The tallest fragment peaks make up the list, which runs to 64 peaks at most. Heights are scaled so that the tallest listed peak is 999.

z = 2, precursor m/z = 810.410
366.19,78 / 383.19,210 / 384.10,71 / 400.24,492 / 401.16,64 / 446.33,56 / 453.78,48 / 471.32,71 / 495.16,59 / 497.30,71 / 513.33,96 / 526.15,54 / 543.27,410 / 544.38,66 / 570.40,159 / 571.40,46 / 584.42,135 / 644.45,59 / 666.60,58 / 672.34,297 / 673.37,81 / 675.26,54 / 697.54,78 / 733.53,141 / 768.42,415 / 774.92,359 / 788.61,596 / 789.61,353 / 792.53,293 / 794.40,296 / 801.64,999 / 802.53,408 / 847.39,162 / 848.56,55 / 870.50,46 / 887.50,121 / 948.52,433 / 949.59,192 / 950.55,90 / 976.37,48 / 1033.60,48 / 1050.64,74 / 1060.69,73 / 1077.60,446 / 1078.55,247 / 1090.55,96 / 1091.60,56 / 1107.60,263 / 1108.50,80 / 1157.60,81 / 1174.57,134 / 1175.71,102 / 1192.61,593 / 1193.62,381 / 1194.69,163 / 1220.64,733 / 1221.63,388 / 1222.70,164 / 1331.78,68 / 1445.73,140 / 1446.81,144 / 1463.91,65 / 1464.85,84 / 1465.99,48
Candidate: (cam)-LTRDETNYGIPQR, 70%
Marked peaks:
mz,ion
400.24,y3
513.33,y4
570.40,y5
733.53,y6
847.39,y7
948.52,y8
1077.60,y9
1192.61,y10
543.27,b4
672.34,b5
887.50,b7
1050.64,b8
1107.60,b9
1220.64,b10
1445.73,b12
383.19,y3-NH3
1060.69,y9-NH3
1174.57,y10-H2O
1331.78,y11-NH3
870.50,b7-NH3
1033.60,b8-NH3
1090.55,b9-NH3
644.45,a5
801.64,p-H2O 2+
384.10,y3-NH3 isotope
401.16,y3 isotope
544.38,b4 isotope
571.40,y5 isotope
673.37,b5 isotope
848.56,y7 isotope
949.59,y8 isotope
1078.55,y9 isotope
1091.60,b9-NH3 isotope
1108.50,b9 isotope
1175.71,y10-H2O isotope
1193.62,y10 isotope
1221.63,b10 isotope
1446.81,b12 isotope

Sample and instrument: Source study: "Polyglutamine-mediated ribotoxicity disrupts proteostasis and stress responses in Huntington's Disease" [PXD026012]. The study covers Homo sapiens and Mus musculus. Experimental condition: method: CID, ion trap MS/MS peak list (MaxQuant). The protease used was trypsin. Fragment masses are of low resolution, good to about 0.5 m/z.